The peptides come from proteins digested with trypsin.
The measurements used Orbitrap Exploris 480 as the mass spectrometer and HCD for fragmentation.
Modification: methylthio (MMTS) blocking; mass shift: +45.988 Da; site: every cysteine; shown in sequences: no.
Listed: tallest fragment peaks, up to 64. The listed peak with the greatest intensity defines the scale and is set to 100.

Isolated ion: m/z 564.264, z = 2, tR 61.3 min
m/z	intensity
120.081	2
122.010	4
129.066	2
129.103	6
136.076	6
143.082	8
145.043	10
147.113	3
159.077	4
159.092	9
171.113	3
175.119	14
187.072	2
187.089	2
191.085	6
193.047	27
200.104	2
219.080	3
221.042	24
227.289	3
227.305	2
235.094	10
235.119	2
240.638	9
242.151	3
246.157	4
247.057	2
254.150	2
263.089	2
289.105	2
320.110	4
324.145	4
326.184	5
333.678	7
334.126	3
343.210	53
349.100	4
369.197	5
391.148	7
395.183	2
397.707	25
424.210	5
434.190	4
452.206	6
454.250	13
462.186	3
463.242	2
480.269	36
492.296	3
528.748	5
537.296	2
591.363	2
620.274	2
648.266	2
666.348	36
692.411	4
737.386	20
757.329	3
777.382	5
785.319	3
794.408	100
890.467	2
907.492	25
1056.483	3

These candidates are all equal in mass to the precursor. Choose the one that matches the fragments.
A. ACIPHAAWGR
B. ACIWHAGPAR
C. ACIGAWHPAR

Answer: C, ACIGAWHPAR. Matching b and y ions: 9 for A, 12 for B and 20 for C.

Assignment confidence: 99%
Fragment matches: y7 794.408; y3 343.210; y4 480.269; y5 666.348; a2 193.047; y7++ 397.707; y8 907.492; b2 221.042; y6 737.386; y1 175.119; y8++ 454.250; int(CI-CO) 235.094; immonium W 159.092; y5++ 333.678; b4 391.148; int(GAWH) 452.206; y3-NH3 326.184; y9++ 528.748; y7-NH3 777.382; y6++ 369.197; a5 434.190; int(CIG) 320.110; y2 246.157; int(WH) 324.145; int(IG) 171.113; int(IGA) 242.151; a7 757.329; y9 1056.483; b7 785.319; b3 334.126; b5 462.186; b6 648.266; y4-NH3 463.242; int(CI) 263.089; y8-NH3 890.467; int(AWH) 395.183; a6 620.274; int(HP) 235.119; int(GA) 129.066